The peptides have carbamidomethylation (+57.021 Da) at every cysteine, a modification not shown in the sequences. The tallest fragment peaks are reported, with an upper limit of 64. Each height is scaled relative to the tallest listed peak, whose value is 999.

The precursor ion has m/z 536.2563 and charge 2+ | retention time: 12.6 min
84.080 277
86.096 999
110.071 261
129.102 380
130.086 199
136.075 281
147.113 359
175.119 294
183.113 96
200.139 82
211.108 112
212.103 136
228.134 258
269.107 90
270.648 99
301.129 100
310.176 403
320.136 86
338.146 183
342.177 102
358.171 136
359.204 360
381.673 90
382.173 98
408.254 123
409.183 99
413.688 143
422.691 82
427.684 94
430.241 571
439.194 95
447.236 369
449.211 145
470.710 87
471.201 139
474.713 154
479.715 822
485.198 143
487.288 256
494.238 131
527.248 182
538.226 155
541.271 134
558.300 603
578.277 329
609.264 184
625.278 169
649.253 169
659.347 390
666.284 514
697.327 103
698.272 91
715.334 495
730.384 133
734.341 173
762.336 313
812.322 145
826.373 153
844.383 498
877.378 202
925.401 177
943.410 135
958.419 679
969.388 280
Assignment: INEHMHYK (almost certain)
Elemental formula: C47H70N14O13S; Theoretical neutral mass: 1070.4967 Da; Precursor mass error: +1.2 ppm; Cleavages seen: 7 of 7; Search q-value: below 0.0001; Protein match: Eukaryotic translation initiation factor 3 subunit C (TGME49_294620, S8GL66); Protein positions: 507-514; Observed mass: 1070.498 Da; Order not shown by the fragments: none
Ions assigned: 147.113 = y1 | 310.176 = y2 | 447.236 = y3 | 578.277 = y4 | 715.334 = y5 | 358.171 = y5++ | 844.383 = y6 | 422.691 = y6++ | 958.419 = y7 | 479.715 = y7++ | 228.134 = b2 | 494.238 = b4 | 625.278 = b5 | 762.336 = b6 | 381.673 = b6++ | 925.401 = b7 | 129.102 = y1-H2O | 130.086 = y1-NH3 | 826.373 = y6-H2O | 413.688 = y6-H2O++ | 470.710 = y7-H2O++ | 471.201 = y7-NH3++ | 211.108 = b2-NH3 | 200.139 = a2 | 734.341 = a6 | 527.248 = precursor-H2O++ | 269.107 = int HM | 301.129 = int HY | 84.080 = imm. K-NH3 | 86.096 = imm. L/I | 110.071 = imm. H | 136.075 = imm. Y
Likely co-fragmented peptide: AEHAEAGPNATQAPSR (3+), giving 175.119 = y1 | 338.146 = b3 | 359.204 = y3 | 409.183 = b4 | 430.241 = y4 | 538.226 = b5 | 558.300 = y5 | 609.264 = b6 | 659.347 = y6 | 666.284 = b7 | 730.384 = y7 | 877.378 = b9

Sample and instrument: The material is from Toxoplasma gondii ME49. Sample details: strain: ME49; extract: in-gel tryptic digest. Digest: trypsin. Acquisition was done on Orbitrap Eclipse.